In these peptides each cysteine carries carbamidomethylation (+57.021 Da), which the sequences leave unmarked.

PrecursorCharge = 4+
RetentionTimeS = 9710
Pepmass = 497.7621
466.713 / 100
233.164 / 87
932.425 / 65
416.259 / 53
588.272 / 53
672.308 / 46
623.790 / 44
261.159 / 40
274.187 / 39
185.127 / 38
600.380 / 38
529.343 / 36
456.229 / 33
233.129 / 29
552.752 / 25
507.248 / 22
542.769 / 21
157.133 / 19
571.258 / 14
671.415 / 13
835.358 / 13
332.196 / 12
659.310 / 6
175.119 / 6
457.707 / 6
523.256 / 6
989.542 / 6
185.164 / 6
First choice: LHWVHAEACAAAAALLQR (high, 90%)
Mods: only the fixed ones
Elemental formula: C88H138N28O23S
Calculated monoisotopic mass: 1987.0210 Da
Error: -0.9 ppm
Bond coverage: 8 of 17
Protein's organism: Pseudomonas putida
Assignments: 175.119 -> y1, 416.259 -> y3, 529.343 -> y4, 600.380 -> y5, 671.415 -> y6, 552.752 -> b9++, 588.272 -> b10++, 623.790 -> b11++, 659.310 -> b12++
Likely co-fragmented peptide: FLALLPYTDSHGR [z=3] - 261.159 -> b2, 332.196 -> b3, 456.229 -> y4, 571.258 -> y5, 672.308 -> y6

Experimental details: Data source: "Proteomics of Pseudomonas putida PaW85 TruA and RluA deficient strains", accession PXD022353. The sample was taken from Pseudomonas putida KT2440. Proteins were subjected to digestion with trypsin. Acquisition was done on LTQ Orbitrap XL.